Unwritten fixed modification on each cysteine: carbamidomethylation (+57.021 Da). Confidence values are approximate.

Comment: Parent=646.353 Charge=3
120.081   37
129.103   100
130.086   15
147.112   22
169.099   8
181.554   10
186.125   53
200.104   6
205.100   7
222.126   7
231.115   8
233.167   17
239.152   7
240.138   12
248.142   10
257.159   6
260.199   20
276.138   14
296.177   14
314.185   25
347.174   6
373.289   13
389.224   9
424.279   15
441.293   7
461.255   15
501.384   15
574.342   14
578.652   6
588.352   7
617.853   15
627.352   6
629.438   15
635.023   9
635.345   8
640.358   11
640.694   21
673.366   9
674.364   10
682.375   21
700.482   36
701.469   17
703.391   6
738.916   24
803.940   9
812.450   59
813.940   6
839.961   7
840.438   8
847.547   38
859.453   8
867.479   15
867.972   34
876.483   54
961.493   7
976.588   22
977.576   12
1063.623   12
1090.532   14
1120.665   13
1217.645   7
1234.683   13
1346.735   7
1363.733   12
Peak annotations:
y1 147.112
y2 260.199
y3 373.289
y4 501.384
y5 629.438
y6 700.482
y7 847.547
y7(2+) 424.279
y8 976.588
y9 1063.623
y10 1120.665
y11 1234.683
y11(2+) 617.853
y12 1363.733
y12(2+) 682.375
y13(2+) 738.916
y14(2+) 812.450
y15(2+) 876.483
y16(3+) 627.352
b2 186.125
b3 314.185
b4 461.255
b5 574.342
b6 703.391
b9 961.493
b10 1090.532
y1-H2O 129.103
y1-NH3 130.086
y11-NH3 1217.645
y12-NH3 1346.735
y12-H2O(2+) 673.366
y14-NH3(2+) 803.940
y15-H2O(2+) 867.479
y15-NH3(2+) 867.972
b2-NH3 169.099
b3-H2O 296.177
b4-H2O(2+) 222.126
precursor-H2O(3+) 640.358
precursor-NH3(3+) 640.694
int(AQ) 200.104
int(QF-CO) 248.142
int(QF) 276.138
int(FAQ) 347.174
int(QFI) 389.224
F immonium 120.081
Putative peptide: GKQFIENGSEFAQKLLK
Certainty: 99%
Lower-ranked matches: none in contention
Chemical formula: C88H141N23O26
Matched intensity: 84%
From protein: Extracellular glycoprotein lacritin (LACRT, Q9GZZ8)
Residues: 113-129
Organism: Homo sapiens
Precursor neutral mass: 1936.037 Da
Order taken from the database: none

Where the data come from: Sample species: Homo sapiens. Experimental condition: material: tear fluid; extract: endogenous peptides (10 kDa filtrate). Peptides analyzed as is, no protease digest. Instrument: Orbitrap Eclipse; fragmentation: HCD.